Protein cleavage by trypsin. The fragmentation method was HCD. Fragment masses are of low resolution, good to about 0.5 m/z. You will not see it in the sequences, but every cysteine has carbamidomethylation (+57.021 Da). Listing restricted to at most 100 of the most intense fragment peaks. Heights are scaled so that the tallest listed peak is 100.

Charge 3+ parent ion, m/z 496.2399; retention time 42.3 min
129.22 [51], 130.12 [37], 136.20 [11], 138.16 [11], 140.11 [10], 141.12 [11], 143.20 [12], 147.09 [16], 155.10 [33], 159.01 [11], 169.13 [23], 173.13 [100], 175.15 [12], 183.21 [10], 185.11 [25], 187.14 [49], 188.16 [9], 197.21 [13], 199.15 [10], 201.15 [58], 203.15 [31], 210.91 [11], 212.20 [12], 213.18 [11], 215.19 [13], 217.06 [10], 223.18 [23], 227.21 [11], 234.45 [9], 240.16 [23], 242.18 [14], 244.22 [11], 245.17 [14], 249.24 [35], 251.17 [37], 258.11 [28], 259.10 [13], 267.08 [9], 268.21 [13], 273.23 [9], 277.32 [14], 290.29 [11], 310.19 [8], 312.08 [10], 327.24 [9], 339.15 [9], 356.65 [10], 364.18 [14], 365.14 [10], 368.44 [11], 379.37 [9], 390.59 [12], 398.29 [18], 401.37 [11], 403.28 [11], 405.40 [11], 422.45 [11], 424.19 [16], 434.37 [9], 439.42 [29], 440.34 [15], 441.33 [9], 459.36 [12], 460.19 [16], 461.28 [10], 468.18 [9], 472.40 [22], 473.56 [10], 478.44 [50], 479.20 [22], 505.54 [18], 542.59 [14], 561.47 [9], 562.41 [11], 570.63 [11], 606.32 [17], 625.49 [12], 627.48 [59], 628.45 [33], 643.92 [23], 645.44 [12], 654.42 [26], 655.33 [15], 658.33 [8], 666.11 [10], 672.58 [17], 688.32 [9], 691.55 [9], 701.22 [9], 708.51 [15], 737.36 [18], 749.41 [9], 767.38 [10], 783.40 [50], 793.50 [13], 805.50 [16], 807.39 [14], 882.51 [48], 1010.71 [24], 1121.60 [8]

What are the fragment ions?
y3 +YEK = 439.42, y5 +SQ = 654.42, y6 +E = 783.40, y7 +V = 882.51, y9^2 +EK = 570.63, y10^2 +F = 643.92, y11^2 +E = 708.51, b2 +AE = 201.15, b10^2 = 606.32, y1-18 = 129.22, a2 = 173.13, Y immonium = 136.20

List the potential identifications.
AEFEKVESQYEK, high

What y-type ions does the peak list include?
y3, y5, y6, y7, y9, y10 and y11.

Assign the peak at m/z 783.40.
You are looking at y6 at m/z 783.40, which corresponds to the last 6 residues (ESQYEK), charge 1+.

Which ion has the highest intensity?
The m/z 173.13 peak is a2, meaning the first 2 residues (AE), charge 1+, minus CO.

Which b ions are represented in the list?
b2 and b10.